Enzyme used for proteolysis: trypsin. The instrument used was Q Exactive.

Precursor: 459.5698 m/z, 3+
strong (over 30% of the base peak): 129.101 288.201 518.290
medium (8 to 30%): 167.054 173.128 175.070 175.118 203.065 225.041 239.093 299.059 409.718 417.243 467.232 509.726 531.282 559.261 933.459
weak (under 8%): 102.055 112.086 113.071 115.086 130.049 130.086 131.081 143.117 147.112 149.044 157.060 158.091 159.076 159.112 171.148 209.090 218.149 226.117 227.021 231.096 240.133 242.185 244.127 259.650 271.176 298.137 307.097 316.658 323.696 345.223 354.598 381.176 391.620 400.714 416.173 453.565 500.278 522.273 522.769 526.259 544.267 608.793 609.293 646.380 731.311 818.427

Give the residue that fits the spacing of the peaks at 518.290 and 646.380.
Subtraction gives 128.090, which matches the residue mass of lysine (K) (128.095).

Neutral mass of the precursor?
Result 1375.688 Da; calc: (m/z − 1.00728) × 3.

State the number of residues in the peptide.
Number of residues: 12.

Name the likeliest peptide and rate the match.
DSLKN[Deamidated]GDKTEIR (confidence 99%)

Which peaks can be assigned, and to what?
102.055,imm(E)
112.086,imm(R-NH3)
158.091,y1-NH3
175.070,a2
175.118,y1
203.065,b2
231.096,internal TE
242.185,internal LK
244.127,internal KN[Deamidated]
259.650,y4++
271.176,y2-NH3
288.201,y2
298.137,b3-H2O
323.696,y5++
400.714,y7-H2O++
409.718,y7++
416.173,internal KN[Deamidated]GD
417.243,y3
453.565,parent-H2O+++
467.232,y8++
500.278,y4-H2O
518.290,y4
522.273,y9-H2O++
522.769,y9-NH3++
531.282,y9++
646.380,y5
731.311,b7
818.427,y7
933.459,y8

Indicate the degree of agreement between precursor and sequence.
The calculated m/z comes out at 459.5721, for an error of -4.9 ppm.

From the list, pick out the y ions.
y1, y2, y3, y4, y5, y7, y8 and y9.